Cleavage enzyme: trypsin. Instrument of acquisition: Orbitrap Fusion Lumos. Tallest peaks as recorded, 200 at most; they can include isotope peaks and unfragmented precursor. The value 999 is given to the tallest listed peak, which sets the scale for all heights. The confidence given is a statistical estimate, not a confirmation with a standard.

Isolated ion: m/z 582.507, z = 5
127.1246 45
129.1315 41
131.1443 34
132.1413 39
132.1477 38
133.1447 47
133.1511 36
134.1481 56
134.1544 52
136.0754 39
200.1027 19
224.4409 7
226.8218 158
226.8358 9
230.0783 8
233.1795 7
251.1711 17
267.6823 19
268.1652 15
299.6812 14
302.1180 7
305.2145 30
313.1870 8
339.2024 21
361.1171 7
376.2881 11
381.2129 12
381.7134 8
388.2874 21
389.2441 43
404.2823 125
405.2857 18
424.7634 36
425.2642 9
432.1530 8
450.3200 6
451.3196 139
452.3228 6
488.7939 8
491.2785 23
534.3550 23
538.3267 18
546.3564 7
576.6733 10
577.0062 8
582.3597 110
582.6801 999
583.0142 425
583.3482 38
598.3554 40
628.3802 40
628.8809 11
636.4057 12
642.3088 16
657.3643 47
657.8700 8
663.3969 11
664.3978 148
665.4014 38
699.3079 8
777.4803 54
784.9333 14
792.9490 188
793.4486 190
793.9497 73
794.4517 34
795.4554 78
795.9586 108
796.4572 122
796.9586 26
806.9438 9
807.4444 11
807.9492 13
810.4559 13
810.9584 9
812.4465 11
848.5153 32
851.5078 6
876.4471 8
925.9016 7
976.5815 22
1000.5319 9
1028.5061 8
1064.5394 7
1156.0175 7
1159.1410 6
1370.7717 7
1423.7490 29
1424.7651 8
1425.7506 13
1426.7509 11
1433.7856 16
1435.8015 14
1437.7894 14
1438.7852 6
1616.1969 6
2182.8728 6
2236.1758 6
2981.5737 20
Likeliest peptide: [TMTpro]-VPYIAQVMNDAPAVASTDYM[Oxidation]K[TMTpro] (very strong)
Explained intensity: 28%
Peaks accounted for: 664.40 [b3]; 451.32 [y1]; 404.28 [b1]; 134.15 [reporter]; 777.48 [b4]; 134.15 [reporter]; 133.14 [reporter]; 127.12 [reporter]; 129.13 [reporter]; 598.36 [y2]; 136.08 [imm. Y]; 132.14 [reporter]; 132.15 [reporter]; 665.40 [b3 13C]; 133.15 [reporter]; 131.14 [reporter]; 848.52 [b5]; 305.21 [intact tag]; 534.36 [y2-CH4SO]; 976.58 [b6]; 339.20 [internal-APAV]; 267.68 [y2-CH4SO++]; 405.29 [b1 13C]; 268.17 [internal-PAV]; 299.68 [y2++]; 381.21 [y3++]; 636.41 [a3]; 376.29 [a1]; 812.45 [y4-CH4SO]; 1000.53 [y6-CH4SO]; 381.71 [y3++ 13C]; 876.45 [y4]; 432.15 [internal-MNDA]; 313.19 [internal-IAQ]; 361.12 [internal-MND]; 452.32 [y1 13C]